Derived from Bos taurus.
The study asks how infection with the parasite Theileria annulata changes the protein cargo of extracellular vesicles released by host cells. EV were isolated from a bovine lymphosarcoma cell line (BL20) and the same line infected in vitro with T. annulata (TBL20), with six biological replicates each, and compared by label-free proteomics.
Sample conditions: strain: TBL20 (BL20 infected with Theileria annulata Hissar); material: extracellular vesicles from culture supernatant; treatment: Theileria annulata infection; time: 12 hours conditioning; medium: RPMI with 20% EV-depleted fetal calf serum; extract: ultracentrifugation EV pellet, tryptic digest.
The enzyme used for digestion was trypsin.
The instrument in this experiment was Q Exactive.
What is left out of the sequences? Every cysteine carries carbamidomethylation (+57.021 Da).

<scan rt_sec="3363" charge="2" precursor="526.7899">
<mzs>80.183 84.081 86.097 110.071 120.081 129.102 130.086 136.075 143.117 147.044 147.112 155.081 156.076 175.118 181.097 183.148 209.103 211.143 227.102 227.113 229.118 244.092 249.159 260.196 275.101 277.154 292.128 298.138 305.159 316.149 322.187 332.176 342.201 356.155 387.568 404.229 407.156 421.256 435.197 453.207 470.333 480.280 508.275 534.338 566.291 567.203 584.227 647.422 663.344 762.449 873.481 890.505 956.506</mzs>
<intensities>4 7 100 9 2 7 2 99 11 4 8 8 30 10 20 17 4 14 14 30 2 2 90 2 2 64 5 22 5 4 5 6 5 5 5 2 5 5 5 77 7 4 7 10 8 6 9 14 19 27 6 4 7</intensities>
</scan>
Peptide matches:
* IYIPLPEAH, firm, 99%
Cleavages seen: 7 of 8
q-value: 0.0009
Protein match: Vacuolar protein sorting-associated protein 4B (VPS4B, Q0VD48)
Protein's organism: Bos taurus
Residues the ladder does not order: I1-Y2
Fragment ions: 86.097 -> Imm-L/I | 136.075 -> Imm-Y | 249.159 -> a2 | 453.207 -> y4 | 277.154 -> b2 | 156.076 -> y1 | 227.113 -> y2 | 298.138 -> internal PEA | 663.344 -> y6 | 183.148 -> internal IP-28 | 211.143 -> internal IP | 227.102 -> internal PE | 110.071 -> Imm-H | 566.291 -> y5 | 508.275 -> internal PLPEA | 332.176 -> y6(2+) | 435.197 -> y4-18 | 356.155 -> y3 | 209.103 -> y2-18